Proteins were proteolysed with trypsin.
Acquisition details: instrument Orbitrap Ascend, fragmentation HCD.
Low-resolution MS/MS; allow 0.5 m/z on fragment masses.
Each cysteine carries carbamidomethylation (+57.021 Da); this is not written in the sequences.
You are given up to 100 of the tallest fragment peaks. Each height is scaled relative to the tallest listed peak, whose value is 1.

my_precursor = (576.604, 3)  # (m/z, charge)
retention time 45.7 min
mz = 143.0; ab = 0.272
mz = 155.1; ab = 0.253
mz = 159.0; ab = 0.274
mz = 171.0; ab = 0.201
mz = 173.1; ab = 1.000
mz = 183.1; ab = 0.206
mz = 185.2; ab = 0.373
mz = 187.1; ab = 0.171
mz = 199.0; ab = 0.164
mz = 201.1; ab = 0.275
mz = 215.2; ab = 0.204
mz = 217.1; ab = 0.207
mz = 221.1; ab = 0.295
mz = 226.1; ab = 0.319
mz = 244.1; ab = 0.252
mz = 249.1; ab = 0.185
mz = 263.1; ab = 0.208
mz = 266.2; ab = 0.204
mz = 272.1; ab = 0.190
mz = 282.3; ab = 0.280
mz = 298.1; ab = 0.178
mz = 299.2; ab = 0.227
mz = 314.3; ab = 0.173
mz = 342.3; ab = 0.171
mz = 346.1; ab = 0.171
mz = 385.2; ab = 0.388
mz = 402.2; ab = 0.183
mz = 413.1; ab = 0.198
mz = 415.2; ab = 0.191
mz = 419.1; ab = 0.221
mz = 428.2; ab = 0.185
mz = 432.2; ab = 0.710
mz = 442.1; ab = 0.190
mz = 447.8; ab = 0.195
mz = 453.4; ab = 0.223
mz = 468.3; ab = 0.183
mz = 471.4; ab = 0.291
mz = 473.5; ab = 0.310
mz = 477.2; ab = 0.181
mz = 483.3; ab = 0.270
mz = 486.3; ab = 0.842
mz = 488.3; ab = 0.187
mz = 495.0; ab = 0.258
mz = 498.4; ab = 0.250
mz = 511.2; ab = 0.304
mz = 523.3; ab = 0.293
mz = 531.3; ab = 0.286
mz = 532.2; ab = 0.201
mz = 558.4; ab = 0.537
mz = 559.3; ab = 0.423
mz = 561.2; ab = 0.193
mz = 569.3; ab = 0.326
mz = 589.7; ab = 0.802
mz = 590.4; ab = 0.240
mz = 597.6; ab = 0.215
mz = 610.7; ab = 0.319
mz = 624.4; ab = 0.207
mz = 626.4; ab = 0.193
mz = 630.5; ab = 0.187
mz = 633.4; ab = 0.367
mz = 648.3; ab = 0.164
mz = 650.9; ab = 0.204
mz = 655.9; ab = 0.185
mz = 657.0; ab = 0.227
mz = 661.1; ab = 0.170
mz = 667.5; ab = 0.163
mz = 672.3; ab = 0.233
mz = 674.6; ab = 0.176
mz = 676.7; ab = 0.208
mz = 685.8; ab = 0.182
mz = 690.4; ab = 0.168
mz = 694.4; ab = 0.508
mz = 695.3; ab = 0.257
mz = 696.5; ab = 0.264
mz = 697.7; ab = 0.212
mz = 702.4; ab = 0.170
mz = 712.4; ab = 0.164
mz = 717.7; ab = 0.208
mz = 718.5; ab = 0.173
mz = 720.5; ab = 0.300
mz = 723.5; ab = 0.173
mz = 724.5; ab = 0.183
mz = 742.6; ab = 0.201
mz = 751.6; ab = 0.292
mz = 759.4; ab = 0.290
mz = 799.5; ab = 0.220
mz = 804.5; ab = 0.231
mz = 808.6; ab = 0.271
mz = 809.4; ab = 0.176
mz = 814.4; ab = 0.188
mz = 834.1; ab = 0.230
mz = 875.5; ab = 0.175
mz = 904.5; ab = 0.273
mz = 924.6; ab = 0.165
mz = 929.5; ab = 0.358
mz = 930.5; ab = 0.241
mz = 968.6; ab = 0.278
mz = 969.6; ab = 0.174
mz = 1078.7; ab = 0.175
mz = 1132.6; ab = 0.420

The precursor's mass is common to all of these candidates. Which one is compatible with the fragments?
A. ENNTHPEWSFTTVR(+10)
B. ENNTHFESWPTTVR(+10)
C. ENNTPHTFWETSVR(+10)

A (ENNTHPEWSFTTVR(+10)). Counting the matched b and y ions gives 13 for A, 10 for B and 7 for C.

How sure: near certain, 99%
Peaks accounted for: imm W 159.0, y1 185.2, b2-H2O 226.1, b2 244.1, y2-H2O 266.2, y3 385.2, y4-H2O 468.3, y4 486.3, y5 633.4, b11^2 672.3, y11^2 685.8, y6 720.5, y9 1132.6